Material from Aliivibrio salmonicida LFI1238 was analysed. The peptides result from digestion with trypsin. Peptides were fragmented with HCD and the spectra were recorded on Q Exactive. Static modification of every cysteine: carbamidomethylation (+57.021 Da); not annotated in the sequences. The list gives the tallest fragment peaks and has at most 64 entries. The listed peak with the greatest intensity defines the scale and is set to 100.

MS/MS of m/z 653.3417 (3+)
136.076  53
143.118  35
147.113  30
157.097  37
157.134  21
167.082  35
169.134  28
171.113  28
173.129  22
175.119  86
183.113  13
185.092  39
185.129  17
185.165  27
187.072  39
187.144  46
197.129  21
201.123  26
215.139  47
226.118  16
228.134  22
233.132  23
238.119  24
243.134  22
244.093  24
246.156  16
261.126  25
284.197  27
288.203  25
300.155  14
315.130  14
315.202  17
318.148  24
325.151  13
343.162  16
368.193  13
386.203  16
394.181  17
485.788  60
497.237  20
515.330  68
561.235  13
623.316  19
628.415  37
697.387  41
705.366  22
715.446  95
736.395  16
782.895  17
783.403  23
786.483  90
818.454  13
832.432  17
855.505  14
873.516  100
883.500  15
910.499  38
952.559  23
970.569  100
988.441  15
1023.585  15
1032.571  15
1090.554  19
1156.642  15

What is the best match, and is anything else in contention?
GAN(deam)GLM(ox)IGAGEPSASINLIR (highly likely, 95%)

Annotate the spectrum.
175.119 is y1, 288.203 is y2, 515.330 is y4, 628.415 is y5, 715.446 is y6, 786.483 is y7, 873.516 is y8, 970.569 is y9, 485.788 is y9^2, 1156.642 is y11, 244.093 is b3, 561.235 is b6, 988.441 is b11, 855.505 is y8-H2O, 952.559 is y9-H2O, 497.237 is b6-CH4SO, 315.130 is internal-GAGE, 318.148 is internal-GLM(ox), 343.162 is internal-PSAS, 386.203 is internal-ASIN